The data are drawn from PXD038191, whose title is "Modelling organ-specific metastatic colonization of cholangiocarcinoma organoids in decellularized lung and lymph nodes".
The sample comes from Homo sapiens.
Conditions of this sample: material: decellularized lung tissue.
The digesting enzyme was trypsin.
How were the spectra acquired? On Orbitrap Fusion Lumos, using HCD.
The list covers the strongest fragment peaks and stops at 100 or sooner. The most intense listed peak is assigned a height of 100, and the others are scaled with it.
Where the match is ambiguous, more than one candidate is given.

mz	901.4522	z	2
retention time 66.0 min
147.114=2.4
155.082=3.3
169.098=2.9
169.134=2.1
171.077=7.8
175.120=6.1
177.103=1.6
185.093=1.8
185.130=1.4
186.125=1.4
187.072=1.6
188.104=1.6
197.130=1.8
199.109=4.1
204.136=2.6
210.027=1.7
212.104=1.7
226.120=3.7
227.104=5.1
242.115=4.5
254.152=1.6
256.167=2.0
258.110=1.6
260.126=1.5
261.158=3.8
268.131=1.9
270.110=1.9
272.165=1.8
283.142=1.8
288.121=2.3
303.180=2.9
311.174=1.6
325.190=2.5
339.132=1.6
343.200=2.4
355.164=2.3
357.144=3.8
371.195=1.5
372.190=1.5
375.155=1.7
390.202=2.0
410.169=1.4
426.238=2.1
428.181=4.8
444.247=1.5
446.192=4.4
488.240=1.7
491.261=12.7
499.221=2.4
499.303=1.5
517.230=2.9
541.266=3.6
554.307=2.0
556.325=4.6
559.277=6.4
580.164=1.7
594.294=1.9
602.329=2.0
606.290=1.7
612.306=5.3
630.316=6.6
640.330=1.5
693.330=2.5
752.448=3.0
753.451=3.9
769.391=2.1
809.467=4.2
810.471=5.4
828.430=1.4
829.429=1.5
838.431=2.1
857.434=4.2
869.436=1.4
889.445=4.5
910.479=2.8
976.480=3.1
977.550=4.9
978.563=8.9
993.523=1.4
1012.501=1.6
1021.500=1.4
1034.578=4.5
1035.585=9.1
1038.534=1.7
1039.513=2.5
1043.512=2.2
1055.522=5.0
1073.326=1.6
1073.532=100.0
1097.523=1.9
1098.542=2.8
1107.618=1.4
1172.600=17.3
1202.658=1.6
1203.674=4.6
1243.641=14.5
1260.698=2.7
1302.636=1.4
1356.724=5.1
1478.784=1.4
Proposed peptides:
* AN[Deamidated]TSALAVPSPVSN[Deamidated]SASAR 98%
Mods: deamidation on N2 and deamidation on N14 | Molecular formula: C74H124N22O30 | Mass error: +2.5 ppm | Explained intensity: 56% | Cleavages seen: 12 of 18 | Protein match: Laminin subunit beta-2 (LAMB2, P55268) | Position in protein: 1347-1365 | Precursor neutral mass: 1800.890 Da
Labelled peaks:
y_1+ 175.120
y_5+ 491.261
y_6+ 606.290
y_9+ 889.445
y_10+ 976.480
y_11+ 1073.532
y_12+ 1172.600
y_13+ 1243.641
y_14+ 1356.724
b_2+ 187.072
b_3+ 288.121
b_4+ 375.155
b_5+ 446.192
b_6+ 559.277
b_7+ 630.316
y_11-H2O+ 1055.522
y_18-NH3++ 857.434
b_3-H2O+ 270.110
b_4-H2O+ 357.144
b_5-H2O+ 428.181
b_6-H2O+ 541.266
b_7-H2O+ 612.306
a_3+ 260.126
int VP-CO 169.134
int PS 185.093
int AL 185.130
int VP 197.130
int SAL-H2O 254.152
int ALA 256.167
int SAL 272.165
int SALA 343.200
int SPVS 371.195